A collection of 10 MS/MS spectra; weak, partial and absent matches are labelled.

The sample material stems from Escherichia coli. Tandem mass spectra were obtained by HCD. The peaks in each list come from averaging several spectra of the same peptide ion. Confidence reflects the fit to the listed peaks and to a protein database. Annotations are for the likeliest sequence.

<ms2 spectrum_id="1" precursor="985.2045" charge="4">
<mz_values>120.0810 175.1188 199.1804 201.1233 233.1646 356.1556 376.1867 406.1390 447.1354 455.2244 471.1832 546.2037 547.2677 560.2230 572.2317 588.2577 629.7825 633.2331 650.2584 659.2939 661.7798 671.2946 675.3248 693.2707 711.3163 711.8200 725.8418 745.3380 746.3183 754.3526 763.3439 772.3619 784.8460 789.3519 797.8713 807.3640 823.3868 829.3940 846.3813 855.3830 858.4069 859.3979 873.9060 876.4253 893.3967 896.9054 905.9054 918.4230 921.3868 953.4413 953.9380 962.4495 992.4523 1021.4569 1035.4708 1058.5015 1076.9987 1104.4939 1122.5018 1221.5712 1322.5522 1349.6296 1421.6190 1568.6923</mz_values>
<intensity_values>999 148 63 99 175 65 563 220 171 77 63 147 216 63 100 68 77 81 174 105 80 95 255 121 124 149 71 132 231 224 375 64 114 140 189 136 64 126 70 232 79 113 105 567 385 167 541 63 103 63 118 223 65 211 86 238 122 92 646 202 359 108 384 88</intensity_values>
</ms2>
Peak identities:
  406.14 b4
  650.26 b6 +PF
  763.34 b7 +L
  876.43 b8 +L
  1322.55 b12
  1421.62 b13 +V
  1568.69 b14 +F
  633.23 b6-NH3
  745.34 b7-H2O
  746.32 b7-NH3
  858.41 b8-H2O
  859.40 b8-NH3
  376.19 int. FID
  447.14 int. DSED
  120.08 Imm-F
Candidate: SGM(ox)NPFLLDSEDVFIDLLTDSGTGAVTQSMQAAM(ox)MRG (25%); SGM(ox)NPFLLDSEDVFIDLLTDSGTGAVTQSMQAAMM(ox)RG (20%); SGM(ox)NPFLLDSEDVFIDLLTDSGTGAVTQSM(ox)QAAMMRG (15%); something unlisted (40%)
Same sequence; the site is what is uncertain.

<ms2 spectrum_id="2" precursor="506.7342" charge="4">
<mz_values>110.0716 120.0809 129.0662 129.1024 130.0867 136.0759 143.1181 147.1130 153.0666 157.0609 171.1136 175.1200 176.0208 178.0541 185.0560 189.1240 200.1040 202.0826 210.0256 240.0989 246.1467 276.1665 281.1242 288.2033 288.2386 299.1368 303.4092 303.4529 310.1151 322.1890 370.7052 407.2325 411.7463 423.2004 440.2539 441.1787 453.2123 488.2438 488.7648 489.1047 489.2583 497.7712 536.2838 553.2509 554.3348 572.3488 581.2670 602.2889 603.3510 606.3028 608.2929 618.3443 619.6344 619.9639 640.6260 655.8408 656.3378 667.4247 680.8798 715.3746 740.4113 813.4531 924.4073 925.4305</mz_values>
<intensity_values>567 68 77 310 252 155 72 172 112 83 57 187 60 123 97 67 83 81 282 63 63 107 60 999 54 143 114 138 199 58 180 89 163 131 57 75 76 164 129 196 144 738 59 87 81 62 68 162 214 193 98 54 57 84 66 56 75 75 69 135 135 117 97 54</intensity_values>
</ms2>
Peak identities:
  175.12 y1 +R
  288.20 y2 +I
  603.35 y5 +LSD
  740.41 y6 +H
  370.71 y6++
  606.30 y10++
  655.84 y11++ +V
  608.29 y15+++
  202.08 b2 +SN
  925.43 b16++
  715.37 y12-H2O++
  185.06 b2-NH3
  453.21 int. HLSD
  110.07 Imm-H
  136.08 Imm-Y
  656.34 y11++ isotope
Candidate: SNM(ox)NNHVGYNHHLSDIR (90%)
Modifications: oxidation on M3
Protein: Putative aminohydrolase SsnA (ssnA, Q46812)
Residues: 289-305
Taxon: Escherichia coli

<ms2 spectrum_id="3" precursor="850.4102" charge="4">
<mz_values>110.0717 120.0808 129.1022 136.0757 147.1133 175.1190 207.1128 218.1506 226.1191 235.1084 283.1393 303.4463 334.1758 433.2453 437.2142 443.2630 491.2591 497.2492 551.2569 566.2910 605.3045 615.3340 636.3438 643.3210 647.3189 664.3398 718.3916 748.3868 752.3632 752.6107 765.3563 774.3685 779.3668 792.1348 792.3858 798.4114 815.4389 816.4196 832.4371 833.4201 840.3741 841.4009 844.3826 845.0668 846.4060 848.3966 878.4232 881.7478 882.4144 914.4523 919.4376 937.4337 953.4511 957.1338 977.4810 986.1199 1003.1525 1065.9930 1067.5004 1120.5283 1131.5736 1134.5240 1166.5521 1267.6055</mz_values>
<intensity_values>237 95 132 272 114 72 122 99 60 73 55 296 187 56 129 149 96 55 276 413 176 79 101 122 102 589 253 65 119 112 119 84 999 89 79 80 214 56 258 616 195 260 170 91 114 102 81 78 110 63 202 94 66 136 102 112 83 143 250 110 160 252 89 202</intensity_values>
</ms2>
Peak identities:
  147.11 y1 +K
  218.15 y2 +A
  443.26 y4 +PQ
  748.39 y7 +TGF
  977.48 y10 +GAT
  1131.57 y12 +PG
  566.29 y12++
  881.75 y24+++
  919.44 y25+++ +L
  957.13 y26+++ +L
  235.11 b2 +SF
  643.32 b6
  1134.52 b11
  937.43 b16++
  1065.99 b18++ +EQ
  986.12 b27+++
  129.10 y1-H2O
  832.44 y8-NH3
  207.11 a2
  283.14 int. PGGA
  110.07 Imm-H
  120.08 Imm-F
  136.08 Imm-Y
Candidate: SFASHLLTYGGEYYRQEQHPGGATTGFPQAK (90%)
Modifications: none

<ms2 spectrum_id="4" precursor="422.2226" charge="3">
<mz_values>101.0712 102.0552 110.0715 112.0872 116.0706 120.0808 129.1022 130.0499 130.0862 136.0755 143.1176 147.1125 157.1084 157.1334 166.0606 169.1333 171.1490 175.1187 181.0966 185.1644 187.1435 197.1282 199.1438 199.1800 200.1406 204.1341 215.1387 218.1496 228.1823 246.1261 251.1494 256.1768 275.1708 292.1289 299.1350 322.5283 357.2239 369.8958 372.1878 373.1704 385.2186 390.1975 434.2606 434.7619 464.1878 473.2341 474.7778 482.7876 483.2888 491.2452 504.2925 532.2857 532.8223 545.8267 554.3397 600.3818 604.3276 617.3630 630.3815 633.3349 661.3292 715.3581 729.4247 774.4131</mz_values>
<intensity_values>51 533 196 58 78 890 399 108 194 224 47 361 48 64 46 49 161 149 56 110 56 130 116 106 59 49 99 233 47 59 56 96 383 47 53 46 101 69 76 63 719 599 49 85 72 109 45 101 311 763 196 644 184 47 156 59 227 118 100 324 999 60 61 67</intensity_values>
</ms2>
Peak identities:
  147.11 y1 +K
  218.15 y2 +A
  275.17 y3 +G
  390.20 y4 +N(deam)
  491.25 y5 +T
  246.13 y5++
  604.33 y6 +I
  256.18 b2 +RV
  385.22 b3 +E
  532.29 b4 +F
  661.33 b5 +E
  774.41 b6 +I
  129.10 y1-H2O
  130.09 y1-NH3
  200.14 y2-H2O
  372.19 y4-H2O
  373.17 y4-NH3
  473.23 y5-H2O
  715.36 y7-H2O
  120.08 b2-NH3++
  228.18 a2
  357.22 a3
  504.29 a4
  633.33 a5
  187.14 int. IT-CO
  197.13 int. IT-H2O
  215.14 int. IT
  102.06 Imm-E
  112.09 Imm-R-NH3
Candidate: RVEFEITN(deam)GAK (99%)
Modifications: deamidation on N8
Protein: Cold shock-like protein CspE (cspE, P0A972)
Residues: 49-59
Taxon: Escherichia coli

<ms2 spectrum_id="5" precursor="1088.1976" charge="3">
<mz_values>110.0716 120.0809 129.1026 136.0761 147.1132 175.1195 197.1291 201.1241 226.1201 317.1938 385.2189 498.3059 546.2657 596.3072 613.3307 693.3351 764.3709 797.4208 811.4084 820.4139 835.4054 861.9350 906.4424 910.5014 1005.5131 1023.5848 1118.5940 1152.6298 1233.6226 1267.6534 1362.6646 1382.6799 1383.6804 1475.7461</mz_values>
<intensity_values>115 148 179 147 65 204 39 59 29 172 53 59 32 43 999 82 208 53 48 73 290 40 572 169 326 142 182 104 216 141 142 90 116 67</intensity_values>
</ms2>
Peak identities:
  175.12 y1 +R
  317.19 y3 +AA
  385.22 b3 +RVE
  498.31 b4 +I
  613.33 b5 +D
  797.42 b7 +PS
  910.50 b8 +L
  1023.58 b9 +L
  1152.63 b10 +E
  1267.65 b11 +D
  1382.68 b12 +D
  820.41 b14++ +KE
  120.08 b2-NH3++
  596.31 b5-NH3
  811.41 b14-H2O++
  201.12 int. SL
  1383.68 b12 isotope
Candidate: RVEIDPSLLEDDKEM(ox)LEDLVAAAFN(deam)DAAR (85%); something unlisted (15%)
Modifications: oxidation on M15 and deamidation on N25
Protein: Nucleoid-associated protein YbaB (ybaB, P0A8B5)
Residues: 54-82
Taxon: Escherichia coli

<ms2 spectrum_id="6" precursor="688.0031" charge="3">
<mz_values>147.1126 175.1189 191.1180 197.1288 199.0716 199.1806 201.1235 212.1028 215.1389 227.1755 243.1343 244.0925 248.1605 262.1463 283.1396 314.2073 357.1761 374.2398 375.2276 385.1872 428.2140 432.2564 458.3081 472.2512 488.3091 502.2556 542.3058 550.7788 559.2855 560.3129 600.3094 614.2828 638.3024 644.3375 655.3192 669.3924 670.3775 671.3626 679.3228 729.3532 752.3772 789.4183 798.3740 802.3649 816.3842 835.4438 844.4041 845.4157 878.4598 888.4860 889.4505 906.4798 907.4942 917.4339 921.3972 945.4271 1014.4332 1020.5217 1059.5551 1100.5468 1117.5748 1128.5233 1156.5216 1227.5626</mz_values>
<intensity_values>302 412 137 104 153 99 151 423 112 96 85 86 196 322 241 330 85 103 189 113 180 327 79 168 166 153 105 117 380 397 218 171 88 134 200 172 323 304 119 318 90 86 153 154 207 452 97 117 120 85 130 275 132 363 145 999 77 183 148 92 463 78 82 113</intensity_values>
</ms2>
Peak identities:
  175.12 y1 +R
  432.26 y4 +GIS
  560.31 y5 +Q
  835.44 y7 +FQ
  906.48 y8 +A
  1020.52 y9 +N
  1117.57 y10 +P
  559.29 y10++
  472.25 b4
  600.31 b5 +Q
  729.35 b6 +E
  816.38 b7 +S
  945.43 b8 +E
  1156.52 b10 +PN
  1227.56 b11 +A
  614.28 b11++
  542.31 y5-H2O
  889.45 y8-NH3
  502.26 y9-NH3++
  1100.55 y10-NH3
  550.78 y10-NH3++
  798.37 b7-H2O
  917.43 a8
  1128.52 a10
  201.12 int. IS
  212.10 int. PN
  283.14 int. PNA
  907.49 y8 isotope
Candidate: RVSEQESEPNAFQQGISR (99%)
Modifications: none
Protein: Magnesium-transporting ATPase, P-type 1 (mgtA, P0ABB8)
Residues: 270-287
Taxon: Escherichia coli

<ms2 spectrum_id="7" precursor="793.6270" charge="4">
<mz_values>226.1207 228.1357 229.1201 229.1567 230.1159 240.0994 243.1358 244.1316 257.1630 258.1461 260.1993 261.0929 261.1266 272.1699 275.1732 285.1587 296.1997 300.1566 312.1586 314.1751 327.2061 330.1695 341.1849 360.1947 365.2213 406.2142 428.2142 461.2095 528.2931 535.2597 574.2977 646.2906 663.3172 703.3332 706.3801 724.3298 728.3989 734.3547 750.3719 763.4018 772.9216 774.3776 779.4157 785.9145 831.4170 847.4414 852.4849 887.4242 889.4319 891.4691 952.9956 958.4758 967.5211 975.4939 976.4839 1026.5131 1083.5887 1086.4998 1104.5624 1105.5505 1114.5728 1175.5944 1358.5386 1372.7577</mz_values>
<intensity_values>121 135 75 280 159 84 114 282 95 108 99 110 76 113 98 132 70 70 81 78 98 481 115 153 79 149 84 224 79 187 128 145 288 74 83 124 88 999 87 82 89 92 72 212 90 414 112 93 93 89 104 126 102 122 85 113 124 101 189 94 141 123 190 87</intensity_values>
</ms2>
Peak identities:
  275.17 y2 +QK
  406.21 y3 +M
  535.26 y4 +E
  663.32 y5 +Q
  734.35 y6 +A
  847.44 y7 +I
  975.49 y8 +Q
  1104.56 y9 +E
  1175.59 y10 +A
  330.17 b3 +SLE
  461.21 b4 +M
  574.30 b5 +I
  774.38 b7 +AE
  257.16 y2-H2O
  258.15 y2-NH3
  646.29 y5-NH3
  958.48 y8-NH3
  779.42 y14-NH3++
  312.16 b3-H2O
  243.14 int. LE
  261.09 int. EM
  314.18 int. IAE
  976.48 y8 isotope
  1105.55 y9 isotope
Candidate: SLEMIAEN(deam)GPDEFYKGTIAEQIAQEMQK (99%)
Modifications: deamidation on N8
Protein: Glutathione hydrolase proenzyme (ggt, P18956)
Residues: 230-257
Taxon: Escherichia coli

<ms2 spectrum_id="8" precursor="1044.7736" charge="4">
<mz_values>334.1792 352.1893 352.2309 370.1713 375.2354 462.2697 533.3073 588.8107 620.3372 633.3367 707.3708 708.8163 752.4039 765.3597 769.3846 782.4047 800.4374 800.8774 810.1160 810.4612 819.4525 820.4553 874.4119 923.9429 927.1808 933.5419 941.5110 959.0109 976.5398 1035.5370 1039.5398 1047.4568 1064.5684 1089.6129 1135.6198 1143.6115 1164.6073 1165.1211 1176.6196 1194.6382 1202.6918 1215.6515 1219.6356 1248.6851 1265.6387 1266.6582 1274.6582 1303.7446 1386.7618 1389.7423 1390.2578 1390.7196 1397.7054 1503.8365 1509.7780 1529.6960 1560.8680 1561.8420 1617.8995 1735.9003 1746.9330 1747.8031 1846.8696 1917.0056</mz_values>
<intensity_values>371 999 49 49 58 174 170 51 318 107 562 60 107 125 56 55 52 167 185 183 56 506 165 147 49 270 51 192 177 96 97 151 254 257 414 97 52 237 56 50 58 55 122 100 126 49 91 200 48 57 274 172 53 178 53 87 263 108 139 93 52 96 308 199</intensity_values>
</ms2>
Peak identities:
  375.24 y3 +TVR
  462.27 y4 +S
  533.31 y5 +A
  620.34 y6 +S
  707.37 y7 +S
  820.46 y8 +I
  933.54 y9 +I
  1064.57 y10 +M
  1135.62 y11 +A
  1248.69 y12 +I
  1503.84 y15 +PGT
  1560.87 y16 +G
  1917.01 y20
  959.01 y20++
  1165.12 y24++
  1047.46 b9
  1389.74 y14-NH3
Candidate: SKSEELEDEPSAN(deam)IAFVPLAMPSTAGPGTIAMIISSASTVR (90%)
Modifications: deamidation on N13
Protein: UPF0056 inner membrane protein MarC (marC, P0AEY1)
Residues: 106-146
Taxon: Escherichia coli

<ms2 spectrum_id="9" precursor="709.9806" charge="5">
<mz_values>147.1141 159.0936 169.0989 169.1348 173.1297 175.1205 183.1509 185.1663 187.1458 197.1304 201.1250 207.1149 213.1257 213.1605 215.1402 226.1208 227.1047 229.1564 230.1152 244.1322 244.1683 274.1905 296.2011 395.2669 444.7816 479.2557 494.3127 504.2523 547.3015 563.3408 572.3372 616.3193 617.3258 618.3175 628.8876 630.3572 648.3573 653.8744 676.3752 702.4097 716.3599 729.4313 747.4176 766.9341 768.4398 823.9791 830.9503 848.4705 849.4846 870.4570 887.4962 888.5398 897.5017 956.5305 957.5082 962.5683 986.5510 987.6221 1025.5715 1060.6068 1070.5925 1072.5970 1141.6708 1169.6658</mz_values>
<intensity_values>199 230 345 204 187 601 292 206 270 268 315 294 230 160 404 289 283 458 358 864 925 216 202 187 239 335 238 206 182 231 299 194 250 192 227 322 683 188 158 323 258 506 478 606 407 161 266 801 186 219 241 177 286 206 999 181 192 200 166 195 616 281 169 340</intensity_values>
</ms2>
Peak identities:
  147.11 y1 +K
  244.17 y2 +P
  716.36 y6
  201.13 b2 +SL
  888.54 b8
  444.78 b8++
  987.62 b9 +V
  494.31 b9++
  702.41 b13++
  766.93 b14++ +E
  630.36 b18+++
  1025.57 b29+++
  296.20 b3-H2O
  572.34 b11-H2O++
  628.89 b12-H2O++
  986.55 b19-H2O++
  173.13 a2
  395.27 int. LPAI
Candidate: SLLRHPLAVSSLEELAN(deam)GTFLPAIGEIDELDPK (90%)
Modifications: deamidation on N17
Protein: 2-oxoglutarate dehydrogenase E1 component (sucA, P0AFG3)
Residues: 780-812
Taxon: Escherichia coli

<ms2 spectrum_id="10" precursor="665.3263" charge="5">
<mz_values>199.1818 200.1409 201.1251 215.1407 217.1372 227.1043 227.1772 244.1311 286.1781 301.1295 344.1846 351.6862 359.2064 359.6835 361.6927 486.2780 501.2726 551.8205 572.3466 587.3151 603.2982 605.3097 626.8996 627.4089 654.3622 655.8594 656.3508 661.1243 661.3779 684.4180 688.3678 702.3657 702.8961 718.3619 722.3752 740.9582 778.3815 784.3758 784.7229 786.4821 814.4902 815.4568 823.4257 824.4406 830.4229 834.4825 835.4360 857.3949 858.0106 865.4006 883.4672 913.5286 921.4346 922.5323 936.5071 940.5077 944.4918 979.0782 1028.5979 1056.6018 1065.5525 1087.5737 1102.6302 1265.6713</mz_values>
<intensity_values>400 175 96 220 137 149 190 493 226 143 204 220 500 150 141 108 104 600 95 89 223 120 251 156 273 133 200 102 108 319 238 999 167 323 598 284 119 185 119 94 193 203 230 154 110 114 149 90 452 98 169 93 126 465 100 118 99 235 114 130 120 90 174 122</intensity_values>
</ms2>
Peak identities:
  359.21 y3 +PSR
  587.32 y5 +ID
  688.37 y6 +T
  835.44 y7 +F
  784.38 b19+++
  784.72 b19+++ isotope
Candidate: RFEEHLQHEAEERLQTMVSHFTIDPSR (60%); something unlisted (40%)